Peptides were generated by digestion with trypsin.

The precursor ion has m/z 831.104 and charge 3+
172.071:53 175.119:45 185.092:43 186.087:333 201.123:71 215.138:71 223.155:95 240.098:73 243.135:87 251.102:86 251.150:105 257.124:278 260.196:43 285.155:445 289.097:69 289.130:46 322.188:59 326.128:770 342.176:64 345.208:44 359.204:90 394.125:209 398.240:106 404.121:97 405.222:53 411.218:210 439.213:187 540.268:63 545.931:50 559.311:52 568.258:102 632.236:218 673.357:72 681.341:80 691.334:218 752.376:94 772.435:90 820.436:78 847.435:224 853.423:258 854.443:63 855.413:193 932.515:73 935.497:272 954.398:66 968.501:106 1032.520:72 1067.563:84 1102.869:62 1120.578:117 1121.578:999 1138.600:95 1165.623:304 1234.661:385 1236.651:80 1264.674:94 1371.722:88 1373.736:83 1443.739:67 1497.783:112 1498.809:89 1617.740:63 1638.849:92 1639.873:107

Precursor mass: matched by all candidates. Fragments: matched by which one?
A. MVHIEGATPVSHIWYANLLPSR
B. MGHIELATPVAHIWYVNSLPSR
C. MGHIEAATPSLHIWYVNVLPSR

(B)
Ion matches (b and y): 2 for A, 16 for B and 6 for C.

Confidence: confident
Ion assignments:
mz,ion
175.12,y1
359.20,y3
559.31,y5
673.36,y6
772.44,y7
935.50,y8
1121.58,y9
1234.66,y10
1371.72,y11
326.13,b3
439.21,b4
568.26,b5
681.34,b6
752.38,b7
853.42,b8
1120.58,b11
342.18,y3-NH3
411.22,a4
540.27,a5
185.09,int PS
201.12,int SL
215.14,int IE-CO
223.16,int HI-CO
243.14,int IE
251.15,int HI
322.19,int AHI
405.22,int PVAH